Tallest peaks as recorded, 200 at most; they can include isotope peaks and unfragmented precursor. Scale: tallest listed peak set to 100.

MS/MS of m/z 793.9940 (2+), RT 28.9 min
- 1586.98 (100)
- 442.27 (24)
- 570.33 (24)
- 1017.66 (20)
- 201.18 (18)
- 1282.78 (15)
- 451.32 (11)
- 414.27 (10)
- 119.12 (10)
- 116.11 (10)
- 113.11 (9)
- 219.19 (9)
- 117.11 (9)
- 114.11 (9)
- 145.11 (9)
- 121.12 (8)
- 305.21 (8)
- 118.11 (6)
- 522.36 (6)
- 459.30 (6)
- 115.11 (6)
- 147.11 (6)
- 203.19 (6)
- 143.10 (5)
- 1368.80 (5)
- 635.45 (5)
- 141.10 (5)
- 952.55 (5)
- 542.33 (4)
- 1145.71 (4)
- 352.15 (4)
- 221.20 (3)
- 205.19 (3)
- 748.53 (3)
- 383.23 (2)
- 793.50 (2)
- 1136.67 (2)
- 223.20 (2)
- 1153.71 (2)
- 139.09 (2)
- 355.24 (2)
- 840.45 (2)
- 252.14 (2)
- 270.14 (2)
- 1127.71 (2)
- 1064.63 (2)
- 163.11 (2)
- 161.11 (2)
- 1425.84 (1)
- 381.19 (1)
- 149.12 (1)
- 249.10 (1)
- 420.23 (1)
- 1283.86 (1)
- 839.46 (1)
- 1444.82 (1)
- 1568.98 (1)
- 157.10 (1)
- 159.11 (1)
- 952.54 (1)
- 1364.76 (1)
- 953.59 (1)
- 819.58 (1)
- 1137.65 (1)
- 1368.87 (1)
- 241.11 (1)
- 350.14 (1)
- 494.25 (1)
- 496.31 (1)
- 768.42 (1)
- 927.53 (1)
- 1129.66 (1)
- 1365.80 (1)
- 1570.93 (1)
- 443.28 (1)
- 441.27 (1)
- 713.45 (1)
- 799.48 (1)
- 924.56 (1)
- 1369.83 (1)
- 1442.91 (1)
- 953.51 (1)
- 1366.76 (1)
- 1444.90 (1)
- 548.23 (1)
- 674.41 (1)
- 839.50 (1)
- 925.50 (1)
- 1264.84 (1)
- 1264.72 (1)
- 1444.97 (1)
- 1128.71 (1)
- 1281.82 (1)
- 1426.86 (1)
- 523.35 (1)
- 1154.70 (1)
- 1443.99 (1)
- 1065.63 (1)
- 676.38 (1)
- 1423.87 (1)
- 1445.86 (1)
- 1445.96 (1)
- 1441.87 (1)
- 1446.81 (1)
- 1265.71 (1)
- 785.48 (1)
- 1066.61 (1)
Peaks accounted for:
451.32	y1 +K(itraq8)
522.36	y2 +A
635.45	y3 +I
748.53	y4 +I
1017.66	y7 +PTA
1145.71	y8 +Q
442.27	b1 +(itraq8)-H
570.33	b2 +Q
768.42	b4 +PT
839.46	b5 +A
420.23	b5^2+
952.55	b6 +I
1136.67	b8 +IA
1127.71	y8-H2O
414.27	a1
542.33	a2
924.56	a6
785.48	p-NH3^2+
1586.98	p
252.14	internal PTA-H2O
270.14	internal PTA
383.23	internal PTAI
496.31	internal PTAII
305.21	intact tag
113.11	reporter
114.11	reporter
115.11	reporter
116.11	reporter
117.11	reporter
118.11	reporter
119.12	reporter
121.12	reporter
443.28	b1 13C
1128.71	y8-H2O 13C
Putative peptide: (itraq8)-HQPTAIIAK(itraq8), 99%
Chemical formula: C58[13C]14H123N19[15N]2O18
Error: -1.9 ppm
Intensity explained: 67%
Bonds covered: 7 of 8
Protein: Transketolase (TKT, P29401)
Protein's organism: Homo sapiens
Neutral mass: 1585.973 Da

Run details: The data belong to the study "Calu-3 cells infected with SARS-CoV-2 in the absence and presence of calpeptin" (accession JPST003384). Sample source (organism): Homo sapiens. Sample details: strain: Calu-3; material: cells. Protein digestion was performed with trypsin. MS instrument: TripleTOF 5600.